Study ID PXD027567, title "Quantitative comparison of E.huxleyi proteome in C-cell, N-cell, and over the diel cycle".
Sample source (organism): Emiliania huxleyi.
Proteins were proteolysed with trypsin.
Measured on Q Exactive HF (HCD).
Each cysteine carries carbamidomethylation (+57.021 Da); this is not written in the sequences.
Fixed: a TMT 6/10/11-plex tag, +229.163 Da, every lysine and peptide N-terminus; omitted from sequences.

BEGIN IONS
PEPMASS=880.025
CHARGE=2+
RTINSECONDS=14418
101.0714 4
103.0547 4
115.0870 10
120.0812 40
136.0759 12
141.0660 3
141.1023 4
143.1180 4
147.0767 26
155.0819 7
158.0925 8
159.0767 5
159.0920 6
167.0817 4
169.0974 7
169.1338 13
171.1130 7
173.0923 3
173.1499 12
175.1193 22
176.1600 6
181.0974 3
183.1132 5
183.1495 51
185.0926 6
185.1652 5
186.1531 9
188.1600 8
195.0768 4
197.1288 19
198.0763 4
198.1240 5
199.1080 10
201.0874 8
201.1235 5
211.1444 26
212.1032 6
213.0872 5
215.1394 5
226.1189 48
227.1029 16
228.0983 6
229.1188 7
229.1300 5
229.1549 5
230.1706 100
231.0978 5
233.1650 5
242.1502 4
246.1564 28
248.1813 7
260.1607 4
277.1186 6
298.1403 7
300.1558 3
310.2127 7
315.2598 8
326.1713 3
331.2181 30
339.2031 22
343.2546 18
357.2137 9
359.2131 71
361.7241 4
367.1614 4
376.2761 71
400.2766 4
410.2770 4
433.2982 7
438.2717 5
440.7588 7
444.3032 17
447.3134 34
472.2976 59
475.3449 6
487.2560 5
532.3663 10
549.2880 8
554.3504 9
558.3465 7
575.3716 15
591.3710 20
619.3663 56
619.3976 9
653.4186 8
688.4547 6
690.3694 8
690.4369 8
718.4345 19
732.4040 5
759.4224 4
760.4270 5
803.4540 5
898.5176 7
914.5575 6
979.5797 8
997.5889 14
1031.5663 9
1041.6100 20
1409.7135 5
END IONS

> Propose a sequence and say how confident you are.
{"ELFVPVLPLFEAR": 0.99}

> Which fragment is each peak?
230.1706,whole tag
359.2131,b1
472.2976,b2
619.3663,b3
120.0812,imm(F)
331.2181,a1
246.1564,y2
175.1193,y1
1041.6100,y9
591.3710,a3
718.4345,b4
444.3032,a2
158.0925,y1-NH3
690.4369,a4
310.2127,int PVL
914.5575,b6
229.1300,y2-NH3
732.4040,y6
487.2560,int PLFE

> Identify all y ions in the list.
y1, y2, y6 and y9.

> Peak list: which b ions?
b1, b2, b3, b4 and b6.

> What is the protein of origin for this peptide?
Uncharacterized protein (EMIHUDRAFT_440893, R1FQN2), residues 136 to 148; it is shared, with other genes numbering 1.

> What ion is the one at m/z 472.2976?
Identity of m/z 472.2976: b2 - the first 2 residues (EL), charge 1+.